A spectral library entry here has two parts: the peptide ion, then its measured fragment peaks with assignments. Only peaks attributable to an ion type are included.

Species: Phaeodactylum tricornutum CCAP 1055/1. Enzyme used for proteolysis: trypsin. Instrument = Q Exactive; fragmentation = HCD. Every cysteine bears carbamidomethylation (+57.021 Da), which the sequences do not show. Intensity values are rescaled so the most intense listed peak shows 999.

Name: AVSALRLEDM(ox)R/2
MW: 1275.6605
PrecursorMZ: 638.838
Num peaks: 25
112.086 19 immonium R-NH3
143.117 209 a2
157.107 31 y1-H2O
158.091 35 y1-NH3
171.112 55 b2
175.118 117 y1
240.133 44 b3-H2O
258.155 999 y2-CH4SO
311.169 55 b4-H2O
322.152 249 y2
329.180 23 b4
373.181 33 y3-CH4SO
442.265 21 b5
581.337 14 b6-NH3
598.365 44 b6
606.835 693 precursor-CH4SO^2+
615.307 34 y5-CH4SO
812.496 33 a8
840.490 65 b8
927.521 50 a9
937.502 22 b9-H2O
938.497 39 b9-NH3
955.515 863 b9
1038.548 13 b10-CH4SO
1089.529 32 y9-NH3
ID confidence: 99%

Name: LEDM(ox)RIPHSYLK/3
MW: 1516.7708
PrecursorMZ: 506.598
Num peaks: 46
102.054 140 immonium E
110.071 145 immonium H
129.102 819 y1-H2O
130.086 729 y1-NH3
136.075 245 immonium Y
147.112 738 y1
207.123 197 internal PH-CO
215.138 999 a2
223.107 193 internal SY-CO
225.097 79 internal HS
235.118 281 internal PH
242.185 85 y2-H2O
243.133 356 b2
251.102 213 internal SY
260.196 467 y2
304.140 75 internal M(ox)R
322.150 84 internal PHS
331.151 71 b5^2+
358.160 82 b3
372.705 64 y6^2+
419.169 95 internal DM(ox)R
423.258 216 y3
485.213 81 internal PHSY
504.748 227 b8^2+
510.290 429 y4
532.250 206 internal DM(ox)RI
539.259 279 b9-H2O^2+
548.211 129 internal EDM(ox)R
548.264 221 b9^2+
548.815 355 y9-CH4SO^2+
580.814 154 y9^2+
597.294 171 b5-CH4SO
598.297 228 internal PHSYL
606.328 320 y10-CH4SO^2+
620.790 65 b10-H2O^2+
629.792 68 b10^2+
633.299 135 a5
638.327 115 y10^2+
647.348 170 y5
661.294 290 b5
670.849 377 y11-CH4SO^2+
702.848 120 y11^2+
710.380 86 b6-CH4SO
744.401 386 y6
746.380 80 a6
774.378 212 b6
ID confidence: 99%

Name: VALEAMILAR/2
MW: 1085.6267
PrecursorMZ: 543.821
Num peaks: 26
143.118 460 a2
157.133 151 internal AL-CO
158.092 39 y1-NH3
171.113 471 b2
175.119 288 y1
185.128 130 internal AL
201.087 36 internal EA
203.085 54 internal AM
215.139 229 internal LE-CO
243.134 219 internal LE
245.132 37 internal MI
246.156 95 y2
284.197 97 b3
314.171 190 internal ALE
316.169 70 internal AMI
332.128 52 internal EAM
342.214 94 y3-NH3
359.240 163 y3
385.209 55 internal ALEA
472.324 222 y4
603.365 432 y5
674.402 999 y6
785.431 71 y7-H2O
803.444 879 y7
916.528 423 y8
987.565 302 y9
ID confidence: 99%